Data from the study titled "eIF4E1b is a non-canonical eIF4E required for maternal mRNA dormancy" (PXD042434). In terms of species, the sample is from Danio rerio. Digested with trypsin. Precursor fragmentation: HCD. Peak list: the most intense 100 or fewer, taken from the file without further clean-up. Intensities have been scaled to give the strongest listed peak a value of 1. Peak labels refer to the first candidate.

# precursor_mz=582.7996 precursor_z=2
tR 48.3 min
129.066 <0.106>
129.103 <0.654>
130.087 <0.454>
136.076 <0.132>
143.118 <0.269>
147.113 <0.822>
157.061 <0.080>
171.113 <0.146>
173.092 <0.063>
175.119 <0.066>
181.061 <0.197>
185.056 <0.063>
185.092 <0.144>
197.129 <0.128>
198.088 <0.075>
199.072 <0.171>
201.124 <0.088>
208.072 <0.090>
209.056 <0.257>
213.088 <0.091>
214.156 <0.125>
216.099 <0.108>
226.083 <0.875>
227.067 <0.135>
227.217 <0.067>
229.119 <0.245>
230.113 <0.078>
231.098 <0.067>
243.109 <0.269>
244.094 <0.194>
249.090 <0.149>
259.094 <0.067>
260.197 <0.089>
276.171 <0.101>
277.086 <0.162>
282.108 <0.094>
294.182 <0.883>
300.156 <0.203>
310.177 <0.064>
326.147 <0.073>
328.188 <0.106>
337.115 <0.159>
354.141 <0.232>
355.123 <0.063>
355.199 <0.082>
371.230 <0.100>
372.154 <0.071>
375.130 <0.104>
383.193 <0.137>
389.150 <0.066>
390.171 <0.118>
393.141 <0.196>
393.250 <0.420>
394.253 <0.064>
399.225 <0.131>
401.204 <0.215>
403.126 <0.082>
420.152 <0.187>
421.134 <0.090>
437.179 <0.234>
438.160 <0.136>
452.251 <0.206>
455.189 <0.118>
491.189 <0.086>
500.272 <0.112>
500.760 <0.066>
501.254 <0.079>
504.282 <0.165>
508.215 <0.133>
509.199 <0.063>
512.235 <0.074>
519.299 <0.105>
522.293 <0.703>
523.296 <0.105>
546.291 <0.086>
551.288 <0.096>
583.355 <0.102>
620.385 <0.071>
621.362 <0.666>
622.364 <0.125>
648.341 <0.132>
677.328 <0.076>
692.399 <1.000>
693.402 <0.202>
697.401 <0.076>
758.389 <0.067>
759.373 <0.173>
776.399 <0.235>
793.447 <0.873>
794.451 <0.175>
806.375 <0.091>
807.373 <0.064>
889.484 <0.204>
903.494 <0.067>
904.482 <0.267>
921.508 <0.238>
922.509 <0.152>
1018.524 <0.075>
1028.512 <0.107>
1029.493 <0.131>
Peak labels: y1 +K = 147.113 | y2 +F = 294.182 | y3 +V = 393.250 | y4 +E = 522.293 | y5 +V = 621.362 | y6 +A = 692.399 | y7 +T = 793.447 | y8 +Q = 921.508 | b2 +EN = 244.094 | b3 +Q = 372.154 | y1-18 = 129.103 | y1-17 = 130.087 | y2-18 = 276.171 | y4-18 = 504.282 | y8-18 = 903.494 | y8-17 = 904.482 | y8-18(2+) = 452.251 | y9-17 = 1018.524 | b2-18 = 226.083 | b2-17 = 227.067 | b3-18 = 354.141 | b3-17 = 355.123 | b4-18 = 455.189 | a2 = 216.099 | int. AV-28 = 143.118 | int. AV = 171.113 | int. TA = 173.092 | int. VE-28 = 201.124 | int. VE = 229.119 | int. QT = 230.113 | int. NQ = 243.109 | int. AVE = 300.156 | int. VEV-18 = 310.177 | int. VEV = 328.188 | int. AVEV = 399.225 | int. TAVE = 401.204 | y3 M+1 = 394.253 | y4 M+1 = 523.296 | y5 M+1 = 622.364 | y6 M+1 = 693.402 | y7 M+1 = 794.451 | y8 M+1 = 922.509
Interpretation: ENQTAVEVFK
Estimated confidence: 99%
Alternatives: nothing close
Mods: none | Elemental formula: C51H81N13O18 | Precursor mass error: +2.1 ppm | Neutral mass: 1163.585 Da | Order not shown by the fragments: E1-N2